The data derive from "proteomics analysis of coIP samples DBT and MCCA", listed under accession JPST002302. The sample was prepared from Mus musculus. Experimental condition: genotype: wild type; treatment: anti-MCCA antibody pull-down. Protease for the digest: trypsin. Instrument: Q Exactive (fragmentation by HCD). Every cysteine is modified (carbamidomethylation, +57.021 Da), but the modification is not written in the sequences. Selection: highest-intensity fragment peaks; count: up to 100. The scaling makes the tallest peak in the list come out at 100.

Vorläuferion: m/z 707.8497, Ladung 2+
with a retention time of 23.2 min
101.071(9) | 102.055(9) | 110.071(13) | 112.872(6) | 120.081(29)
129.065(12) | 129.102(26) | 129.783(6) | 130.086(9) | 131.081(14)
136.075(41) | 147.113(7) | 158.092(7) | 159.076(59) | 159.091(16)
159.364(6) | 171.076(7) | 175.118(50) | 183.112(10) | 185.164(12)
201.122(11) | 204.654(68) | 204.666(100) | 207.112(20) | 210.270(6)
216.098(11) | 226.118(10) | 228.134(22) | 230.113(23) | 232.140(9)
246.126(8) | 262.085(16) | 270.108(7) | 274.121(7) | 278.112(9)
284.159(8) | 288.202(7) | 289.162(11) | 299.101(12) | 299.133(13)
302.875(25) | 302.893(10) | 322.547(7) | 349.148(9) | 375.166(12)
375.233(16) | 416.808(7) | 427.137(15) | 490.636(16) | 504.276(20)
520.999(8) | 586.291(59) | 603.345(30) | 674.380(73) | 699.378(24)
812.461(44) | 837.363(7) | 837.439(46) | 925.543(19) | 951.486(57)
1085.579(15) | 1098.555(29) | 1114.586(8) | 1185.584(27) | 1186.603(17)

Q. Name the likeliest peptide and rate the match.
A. TGASFNYAVESIR
ID confidence: 99%
Alternative assignments: none close

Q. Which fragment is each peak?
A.
101.071	internal-GA-CO
102.055	immonium E
120.081	immonium F
129.065	internal-GA
131.081	a2
136.075	immonium Y
158.092	y1-NH3
159.076	b2
175.118	y1
183.112	internal-SI-H2O
201.122	internal-SI
216.098	internal-GAS
230.113	b3
278.112	internal-NY
288.202	y2
299.133	b4-H2O
349.148	internal-SFN
375.233	y3
504.276	y4
603.345	y5
674.380	y6
837.439	y7
951.486	y8
1098.555	y9
1185.584	y10